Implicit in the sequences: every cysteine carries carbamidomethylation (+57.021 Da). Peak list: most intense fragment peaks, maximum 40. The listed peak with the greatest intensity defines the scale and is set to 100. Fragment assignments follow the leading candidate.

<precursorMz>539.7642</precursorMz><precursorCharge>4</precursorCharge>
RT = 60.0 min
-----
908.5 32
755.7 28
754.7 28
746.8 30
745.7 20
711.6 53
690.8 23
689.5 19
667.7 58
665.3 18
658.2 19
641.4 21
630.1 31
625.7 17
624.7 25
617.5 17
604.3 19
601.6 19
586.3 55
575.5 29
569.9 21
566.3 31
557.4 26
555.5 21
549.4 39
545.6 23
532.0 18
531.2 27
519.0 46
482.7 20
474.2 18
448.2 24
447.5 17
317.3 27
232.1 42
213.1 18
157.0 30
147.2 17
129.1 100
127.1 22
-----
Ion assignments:
232.1 y2
641.4 y5
575.5 y10^2
624.7 y11^2
690.8 y12^2
754.7 y13^2
630.1 y16^3
667.7 y17^3
157.0 b2
908.5 b8
604.3 b16^3
129.1 a2
Candidate: GVIIEHQMVEGANHFFDGR (0.99)
Elemental formula: C95H142N28O28S
Share of listed intensity explained: 38%
Bonds covered: 9 of 18
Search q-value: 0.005
From protein: Alpha/beta hydrolase (BK022_24635, A0A1S1NVF0)

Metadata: This one is from Methylorubrum extorquens PA1. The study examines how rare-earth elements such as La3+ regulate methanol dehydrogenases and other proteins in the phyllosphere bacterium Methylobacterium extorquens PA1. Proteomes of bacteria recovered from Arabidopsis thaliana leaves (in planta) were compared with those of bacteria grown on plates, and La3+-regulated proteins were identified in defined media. Conditions of this sample: strain: PA1; material: bacterial cells. Proteins were cut into peptides with trypsin. Setup: Orbitrap Fusion, HCD. Fragment tolerance: 0.5 m/z.